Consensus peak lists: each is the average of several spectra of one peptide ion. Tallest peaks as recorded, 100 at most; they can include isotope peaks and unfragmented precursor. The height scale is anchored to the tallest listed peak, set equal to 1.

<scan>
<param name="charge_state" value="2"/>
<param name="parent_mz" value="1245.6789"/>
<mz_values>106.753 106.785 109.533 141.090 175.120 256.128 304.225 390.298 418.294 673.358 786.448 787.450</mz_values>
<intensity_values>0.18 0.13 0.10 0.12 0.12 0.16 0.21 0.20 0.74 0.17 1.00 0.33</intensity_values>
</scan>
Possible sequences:
  (+304.21)-IPSAVGYQPTLASDLGALQER [0.60]
Peak assignments: y1 = 175.120, y6 = 673.358, y7 = 786.448, b1 = 418.294, a1 = 390.298, PSA internal = 256.128, y7 13C = 787.450

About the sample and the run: The sample was prepared from Arabidopsis thaliana. Fragmentation was carried out by HCD.